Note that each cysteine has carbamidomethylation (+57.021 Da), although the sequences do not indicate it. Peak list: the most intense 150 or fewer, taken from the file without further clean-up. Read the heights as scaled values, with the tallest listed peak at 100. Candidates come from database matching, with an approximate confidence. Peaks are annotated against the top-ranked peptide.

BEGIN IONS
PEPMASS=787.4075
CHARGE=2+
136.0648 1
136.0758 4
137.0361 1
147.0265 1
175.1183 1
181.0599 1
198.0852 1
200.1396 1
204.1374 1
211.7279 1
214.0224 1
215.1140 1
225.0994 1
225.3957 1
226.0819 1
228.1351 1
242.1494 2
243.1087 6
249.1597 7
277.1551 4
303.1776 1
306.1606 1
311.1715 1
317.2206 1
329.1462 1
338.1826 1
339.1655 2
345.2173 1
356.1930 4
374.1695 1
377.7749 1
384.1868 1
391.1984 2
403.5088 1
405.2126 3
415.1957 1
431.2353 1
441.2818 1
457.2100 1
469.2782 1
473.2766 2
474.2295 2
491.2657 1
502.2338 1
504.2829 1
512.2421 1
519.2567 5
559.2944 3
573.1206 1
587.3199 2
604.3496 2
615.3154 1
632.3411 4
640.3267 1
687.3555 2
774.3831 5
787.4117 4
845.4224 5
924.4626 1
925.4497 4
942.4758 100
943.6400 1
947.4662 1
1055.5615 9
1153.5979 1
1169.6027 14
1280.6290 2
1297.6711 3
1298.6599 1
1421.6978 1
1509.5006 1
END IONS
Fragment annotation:
y_10 942.4758
y_12 1169.6027
y_11 1055.5615
a_2 249.1597
int(QN) 243.1087
y_8 774.3831
b_4 519.2567
y_9 845.4224
y_10-NH3 925.4497
int(LQN) 356.1930
b_5 632.3411
imm(Y) 136.0758
parent++ 787.4117
b_2 277.1551
b_3 405.2126
y_6 559.2944
y_13 1297.6711
a_5 604.3496
int(LQ) 242.1494
y_13-NH3 1280.6290
y_7 687.3555
y_13-H2O++ 640.3267
int(PASQ) 384.1868
y_1 175.1183
b_4-NH3 502.2338
y_10-H2O 924.4626
b_5-NH3 615.3154
int(NL) 228.1351
int(NL-CO) 200.1396
y_3 303.1776
int(LQNL) 469.2782
y_4 431.2353
int(QN-CO) 215.1140
Sequence: YLQNLPASQGAQGAR [0.99]
Chemical formula: C67H108N22O22; Calculated monoisotopic mass: 1572.8009 Da; Mass error: -0.3 ppm; Share of listed intensity explained: 88%; Backbone bonds with an ion: 11 of 14; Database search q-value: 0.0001; Taxon: Trichoplusia ni; Precursor neutral mass: 1572.800 Da; Order not fixed by the main ion series: Y1-L2, G10-A11, G13-A14

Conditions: The study's record names Spodoptera frugiperda and Trichoplusia ni. Conditions of this sample: strain: High Five; material: cells; extract: tryptic peptides, high pH reversed-phase prefractionated; method: MaxQuant Andromeda peak list, HCD FTMS. Cleavage enzyme: trypsin. The software merged each recognised isotope cluster into one peak at charge 1.